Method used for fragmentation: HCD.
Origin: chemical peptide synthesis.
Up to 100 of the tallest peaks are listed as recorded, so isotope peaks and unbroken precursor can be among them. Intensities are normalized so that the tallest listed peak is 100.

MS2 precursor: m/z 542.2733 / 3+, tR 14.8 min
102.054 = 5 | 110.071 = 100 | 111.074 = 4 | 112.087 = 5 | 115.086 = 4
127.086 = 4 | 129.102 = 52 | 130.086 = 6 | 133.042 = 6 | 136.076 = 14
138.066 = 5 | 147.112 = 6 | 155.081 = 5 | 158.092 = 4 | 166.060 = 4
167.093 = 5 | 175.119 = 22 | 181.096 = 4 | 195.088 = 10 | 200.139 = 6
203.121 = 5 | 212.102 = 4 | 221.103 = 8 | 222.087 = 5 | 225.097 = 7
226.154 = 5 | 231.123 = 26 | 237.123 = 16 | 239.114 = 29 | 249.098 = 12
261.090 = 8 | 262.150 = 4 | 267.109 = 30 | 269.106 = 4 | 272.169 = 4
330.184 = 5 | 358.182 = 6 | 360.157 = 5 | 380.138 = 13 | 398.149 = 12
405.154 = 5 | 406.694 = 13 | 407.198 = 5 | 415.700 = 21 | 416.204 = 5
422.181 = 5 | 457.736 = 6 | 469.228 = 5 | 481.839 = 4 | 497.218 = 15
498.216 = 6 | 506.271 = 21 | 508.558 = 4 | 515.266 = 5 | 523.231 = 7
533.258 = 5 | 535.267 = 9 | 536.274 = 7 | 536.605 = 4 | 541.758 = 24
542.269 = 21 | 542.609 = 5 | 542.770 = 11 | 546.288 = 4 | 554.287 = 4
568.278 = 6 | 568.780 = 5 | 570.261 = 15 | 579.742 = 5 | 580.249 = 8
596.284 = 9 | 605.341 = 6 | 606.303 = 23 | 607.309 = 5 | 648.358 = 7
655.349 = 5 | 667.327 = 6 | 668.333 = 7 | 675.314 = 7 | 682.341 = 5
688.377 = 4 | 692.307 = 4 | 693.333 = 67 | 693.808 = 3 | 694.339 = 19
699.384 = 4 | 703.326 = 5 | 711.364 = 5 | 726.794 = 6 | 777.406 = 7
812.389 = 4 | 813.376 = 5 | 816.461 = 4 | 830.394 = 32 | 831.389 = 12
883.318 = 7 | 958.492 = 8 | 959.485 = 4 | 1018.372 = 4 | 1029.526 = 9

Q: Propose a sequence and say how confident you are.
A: {"HEMVVAKHSALC(+57.02)SR": 0.99}

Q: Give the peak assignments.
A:
175.119	y1
262.150	y2
422.181	y3
535.267	y4
606.303	y5
693.333	y6
830.394	y7
415.700	y7++
958.492	y8
1029.526	y9
515.266	y9++
267.109	b2
398.149	b3
497.218	b4
596.284	b5
667.327	b6
682.341	b12++
158.092	y1-NH3
405.154	y3-NH3
812.389	y7-H2O
813.376	y7-NH3
406.694	y7-H2O++
249.098	b2-H2O
380.138	b3-H2O
777.406	b7-H2O
457.736	b8-H2O++
239.114	a2
200.139	internal AK
225.097	internal HS
261.090	internal EM
330.184	internal MVV
360.157	internal EMV
102.054	imm(E)
110.071	imm(H)
112.087	imm(R-NH3)
133.042	imm(C(cam))
111.074	imm(H) isotope
407.198	y7-H2O++ isotope
416.204	y7++ isotope
536.274	y4 isotope
607.309	y5 isotope
694.339	y6 isotope

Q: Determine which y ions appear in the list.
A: y1, y2, y3, y4, y5, y6, y7, y8 and y9.

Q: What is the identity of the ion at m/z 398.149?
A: What appears at m/z 398.149 is b3, namely the first 3 residues (HEM), charge 1+.